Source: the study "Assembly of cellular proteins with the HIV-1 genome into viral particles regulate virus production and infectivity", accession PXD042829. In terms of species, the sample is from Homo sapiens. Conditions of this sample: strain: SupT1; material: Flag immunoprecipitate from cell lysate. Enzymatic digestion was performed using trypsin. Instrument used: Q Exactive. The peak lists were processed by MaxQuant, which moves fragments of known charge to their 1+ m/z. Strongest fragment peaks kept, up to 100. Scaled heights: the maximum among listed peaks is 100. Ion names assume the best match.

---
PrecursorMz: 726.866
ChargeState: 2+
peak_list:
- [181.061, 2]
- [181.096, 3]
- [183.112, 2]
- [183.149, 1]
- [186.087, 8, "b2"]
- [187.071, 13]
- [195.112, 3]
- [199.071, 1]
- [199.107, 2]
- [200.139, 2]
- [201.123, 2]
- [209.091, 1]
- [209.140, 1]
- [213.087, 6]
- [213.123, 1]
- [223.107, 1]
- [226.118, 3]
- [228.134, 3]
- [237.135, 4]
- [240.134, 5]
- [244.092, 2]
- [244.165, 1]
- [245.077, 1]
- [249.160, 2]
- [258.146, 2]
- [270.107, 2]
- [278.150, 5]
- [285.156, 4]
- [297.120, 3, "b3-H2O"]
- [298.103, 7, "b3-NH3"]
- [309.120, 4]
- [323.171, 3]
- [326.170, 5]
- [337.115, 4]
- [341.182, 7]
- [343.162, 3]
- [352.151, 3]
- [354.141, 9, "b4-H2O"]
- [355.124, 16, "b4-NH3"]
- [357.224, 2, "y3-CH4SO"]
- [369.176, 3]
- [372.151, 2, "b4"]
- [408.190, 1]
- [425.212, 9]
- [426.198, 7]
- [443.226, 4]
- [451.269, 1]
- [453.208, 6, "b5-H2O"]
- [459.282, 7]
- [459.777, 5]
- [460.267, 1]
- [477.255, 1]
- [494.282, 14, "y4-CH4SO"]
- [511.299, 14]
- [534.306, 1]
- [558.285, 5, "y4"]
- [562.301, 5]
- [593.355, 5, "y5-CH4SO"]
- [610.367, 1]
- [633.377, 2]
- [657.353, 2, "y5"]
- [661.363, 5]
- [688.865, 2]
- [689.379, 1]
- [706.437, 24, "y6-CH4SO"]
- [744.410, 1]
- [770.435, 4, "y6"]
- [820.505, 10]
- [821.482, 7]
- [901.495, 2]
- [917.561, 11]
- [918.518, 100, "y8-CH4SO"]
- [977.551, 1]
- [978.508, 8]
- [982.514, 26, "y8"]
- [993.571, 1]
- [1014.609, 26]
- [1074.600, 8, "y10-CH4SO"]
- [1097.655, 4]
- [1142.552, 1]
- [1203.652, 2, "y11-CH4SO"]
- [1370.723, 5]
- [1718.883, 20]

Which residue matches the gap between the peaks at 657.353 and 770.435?
The difference is 113.082, which corresponds to leucine or isoleucine (L/I), residue mass 113.084.

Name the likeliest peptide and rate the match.
QGEGVPDLVHVM(ox)R (very high, 99%)

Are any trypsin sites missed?
Count: 0.